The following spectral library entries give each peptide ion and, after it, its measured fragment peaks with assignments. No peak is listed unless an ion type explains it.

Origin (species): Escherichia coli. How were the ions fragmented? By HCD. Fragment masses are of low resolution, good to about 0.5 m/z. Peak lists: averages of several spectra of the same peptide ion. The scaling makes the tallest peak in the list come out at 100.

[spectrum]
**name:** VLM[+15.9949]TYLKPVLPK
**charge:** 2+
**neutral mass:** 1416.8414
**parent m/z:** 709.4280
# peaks
213.3 = 20 b2+
244.2 = 100 y2+
357.3 = 18 y3+
438.4 = 19 y4-H2O+
521.0 = 25 y9-H2O++
553.4 = 32 y5+
603.6 = 16 y10++
681.5 = 21 y6+
962.7 = 16 b8+
1058.7 = 41 y9+
1174.7 = 17 b10+
1205.8 = 27 y10+
Confidence in the match: 99%

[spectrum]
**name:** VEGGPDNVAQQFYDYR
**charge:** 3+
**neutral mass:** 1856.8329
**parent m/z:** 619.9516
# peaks
120.2 = 10 F immonium
229.2 = 37 b2+
338.2 = 95 y2+
453.2 = 32 y3+
651.3 = 19 b7-H2O+
652.3 = 38 y10++
669.3 = 73 b7+
750.4 = 14 b8-H2O+
763.4 = 100 y5+
764.4 = 37 y5+ 13C
768.4 = 47 b8+
769.4 = 15 b8+ 13C
874.4 = 22 y6-NH3+
891.4 = 90 y6+
892.4 = 31 y6+ 13C
1002.5 = 22 y7-NH3+
1019.5 = 95 y7+
1020.5 = 26 y7+ 13C
1090.6 = 74 y8+
1091.6 = 33 y8+ 13C
Confidence in the match: 99%

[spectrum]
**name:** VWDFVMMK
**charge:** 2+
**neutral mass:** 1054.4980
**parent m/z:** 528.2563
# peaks
129.1 = 13 y1-H2O+
130.0 = 14 y1-NH3+
147.0 = 9 y1+
159.0 = 15 W immonium
258.1 = 35 a2+
278.2 = 24 y2+
286.1 = 15 b2+
409.2 = 31 y3+
508.3 = 12 y4+
548.2 = 7 b4+
655.4 = 29 y5+
753.3 = 6 y6-NH3+
770.4 = 100 y6+
771.4 = 19 y6+ 13C
956.4 = 52 y7+
957.4 = 9 y7+ 13C
Confidence in the match: 99%